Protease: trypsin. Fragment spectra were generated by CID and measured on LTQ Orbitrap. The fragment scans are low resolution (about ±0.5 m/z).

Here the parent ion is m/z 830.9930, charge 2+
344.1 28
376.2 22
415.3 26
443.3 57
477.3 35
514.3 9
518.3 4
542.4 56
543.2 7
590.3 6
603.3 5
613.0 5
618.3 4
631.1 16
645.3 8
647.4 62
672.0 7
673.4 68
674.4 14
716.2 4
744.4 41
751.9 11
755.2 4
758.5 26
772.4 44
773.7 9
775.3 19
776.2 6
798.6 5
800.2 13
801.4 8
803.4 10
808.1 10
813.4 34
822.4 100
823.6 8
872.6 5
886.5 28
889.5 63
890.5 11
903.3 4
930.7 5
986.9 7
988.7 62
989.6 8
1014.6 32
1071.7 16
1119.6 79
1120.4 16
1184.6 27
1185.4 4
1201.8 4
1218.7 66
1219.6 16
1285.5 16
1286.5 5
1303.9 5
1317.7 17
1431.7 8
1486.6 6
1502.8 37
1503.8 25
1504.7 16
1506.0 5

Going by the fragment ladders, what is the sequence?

Precursor m/z 830.9930, charge 2+, neutral mass 1659.971 Da.

Starting from water plus a proton (19.018), the y series reads from the C-terminus:
y1 376.2: +357.2 = K(+229.16)
y2 477.3: +101.1 = T
y3 590.3: +113.0 = L/I
y4 647.4: +57.1 = G
y5 775.3: +127.9 = Q
y6 889.5: +114.2 = N
y7 988.7: +99.2 = V
y8 1119.6: +130.9 = M
y9 1218.7: +99.1 = V
y10 1317.7: +99.0 = V
Step from the final y ion to the whole peptide (MH+): 343.3 = N with the terminal +229.16

The b series is read from the N-terminus and starts from a proton (1.007):
b1 344.1: +343.1 = N with the terminal +229.16
b2 443.3: +99.2 = V
b3 542.4: +99.1 = V
b4 673.4: +131.0 = M
b5 772.4: +99.0 = V
b6 886.5: +114.1 = N
b7 1014.6: +128.1 = Q
b8 1071.7: +57.1 = G
b9 1184.6: +112.9 = L/I
What remains between the final b ion and the whole peptide (MH+, less water)? 458.4 = possibly K(+229.16) + T (order not shown)

The matching peptide is [+229.1629]-NVVMVNQGLTK[+229.1629]; 1659.975 Da is its calculated mass. Telling L from I takes more than these masses.

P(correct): 99%
Ions assigned: 344.1 [b1+], 376.2 [y1+], 415.3 [a2+], 443.3 [b2+], 477.3 [y2+], 514.3 [a3+], 542.4 [b3+], 543.2 [b3+ 13C], 590.3 [y3+], 645.3 [a4+], 647.4 [y4+], 673.4 [b4+], 674.4 [b4+ 13C], 758.5 [y5-NH3+], 772.4 [b5+], 775.3 [y5+], 776.2 [y5+ 13C], 822.4 [precursor-H2O++], 872.6 [y6-NH3+], 886.5 [b6+], 889.5 [y6+], 890.5 [y6+ 13C], 988.7 [y7+], 989.6 [y7+ 13C], 1014.6 [b7+], 1071.7 [b8+], 1119.6 [y8+], 1120.4 [y8+ 13C], 1184.6 [b9+], 1201.8 [y9-NH3+], 1218.7 [y9+], 1219.6 [y9+ 13C], 1317.7 [y10+]